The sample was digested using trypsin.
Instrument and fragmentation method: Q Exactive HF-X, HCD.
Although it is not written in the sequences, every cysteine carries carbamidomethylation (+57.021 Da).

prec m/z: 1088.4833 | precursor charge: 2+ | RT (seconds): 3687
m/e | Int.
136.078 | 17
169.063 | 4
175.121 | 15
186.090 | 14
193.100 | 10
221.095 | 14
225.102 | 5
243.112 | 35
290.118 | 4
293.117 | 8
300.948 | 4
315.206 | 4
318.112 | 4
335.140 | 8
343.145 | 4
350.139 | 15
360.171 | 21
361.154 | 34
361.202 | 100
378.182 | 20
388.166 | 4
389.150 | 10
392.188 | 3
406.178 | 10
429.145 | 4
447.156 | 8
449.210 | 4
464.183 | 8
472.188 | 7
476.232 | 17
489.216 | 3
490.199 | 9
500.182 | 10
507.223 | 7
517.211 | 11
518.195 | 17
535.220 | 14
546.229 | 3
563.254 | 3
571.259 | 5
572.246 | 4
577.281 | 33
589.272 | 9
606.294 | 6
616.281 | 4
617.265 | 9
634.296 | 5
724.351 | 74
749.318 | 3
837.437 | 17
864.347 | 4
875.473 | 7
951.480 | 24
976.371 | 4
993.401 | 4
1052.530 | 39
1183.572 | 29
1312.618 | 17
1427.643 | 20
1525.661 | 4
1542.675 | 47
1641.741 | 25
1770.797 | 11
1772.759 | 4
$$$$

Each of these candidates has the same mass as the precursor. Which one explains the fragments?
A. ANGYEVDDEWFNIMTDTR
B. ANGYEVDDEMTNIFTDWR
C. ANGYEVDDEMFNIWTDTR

Choice B (ANGYEVDDEMTNIFTDWR). How many b and y ions match? 13 for A, 20 for B and 14 for C.

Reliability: high
Assigned peaks: 361.202 = y_2; 724.351 = y_5; 1542.675 = y_12; 1052.530 = y_8; 243.112 = b_3; 577.281 = y_4; 1183.572 = y_9; 1641.741 = y_13; 951.480 = y_7; 378.182 = a_4; 1427.643 = y_11; 837.437 = y_6; 476.232 = y_3; 1312.618 = y_10; 518.195 = b_5-NH3; 136.078 = imm. Y; 350.139 = int GYE; 175.121 = y_1; 221.095 = int GY; 186.090 = b_2; 535.220 = b_5; 517.211 = b_5-H2O; 1770.797 = y_14; 193.100 = int GY-CO; 389.150 = b_4-NH3; 406.178 = b_4; 617.265 = b_6-NH3; 335.140 = int NGY; 293.117 = int YE; 464.183 = int NGYE; 507.223 = a_5; 606.294 = a_6; 225.102 = b_3-H2O; 634.296 = b_6; 388.166 = b_4-H2O; 169.063 = b_2-NH3; 616.281 = b_6-H2O; 449.210 = int GYEV; 993.401 = b_9; 864.347 = b_8; 976.371 = b_9-NH3; 392.188 = int YEV; 749.318 = b_7